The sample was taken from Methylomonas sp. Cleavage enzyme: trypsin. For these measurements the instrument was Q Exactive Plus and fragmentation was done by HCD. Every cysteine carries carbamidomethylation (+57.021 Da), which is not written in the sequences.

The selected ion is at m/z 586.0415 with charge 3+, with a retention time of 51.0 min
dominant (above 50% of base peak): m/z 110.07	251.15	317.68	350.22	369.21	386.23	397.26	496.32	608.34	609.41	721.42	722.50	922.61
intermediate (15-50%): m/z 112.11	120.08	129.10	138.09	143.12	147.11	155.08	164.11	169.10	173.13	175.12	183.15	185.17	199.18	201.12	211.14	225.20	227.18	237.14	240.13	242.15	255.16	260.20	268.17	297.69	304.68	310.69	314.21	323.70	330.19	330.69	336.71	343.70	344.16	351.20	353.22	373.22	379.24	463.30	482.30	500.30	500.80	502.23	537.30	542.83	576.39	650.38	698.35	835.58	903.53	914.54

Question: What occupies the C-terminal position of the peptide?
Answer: K, that is, lysine.

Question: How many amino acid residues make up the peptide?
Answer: The peptide has 17 residues.

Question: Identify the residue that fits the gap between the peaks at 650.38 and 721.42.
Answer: The spacing of 71.04 matches alanine (A), whose residue mass is 71.04.

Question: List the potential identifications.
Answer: IPGITPAAISLLLVHLK, 99%

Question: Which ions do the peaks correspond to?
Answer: 110.07 -> imm. H, 129.10 -> y1-H2O, 147.11 -> y1, 183.15 -> a2, 211.14 -> b2, 240.13 -> internal-PAA, 260.20 -> y2, 268.17 -> b3, 314.21 -> internal-ISL, 350.22 -> internal-LVH, 353.22 -> internal-PAAI, 369.21 -> internal-PGIT, 397.26 -> y3, 463.30 -> internal-LLVH, 482.30 -> b5, 496.32 -> y4, 537.30 -> internal-PGITPA, 609.41 -> y5, 650.38 -> b7, 721.42 -> b8, 835.58 -> y7, 903.53 -> b10-H2O, 922.61 -> y8

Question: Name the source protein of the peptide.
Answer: tRNA uridine 5-carboxymethylaminomethyl modification enzyme MnmG (gidA, A0A177LX34, Methylomonas methanica), residues 602 to 618; number of other genes with the same peptide: 2.

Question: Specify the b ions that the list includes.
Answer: b2, b3, b5, b7 and b8.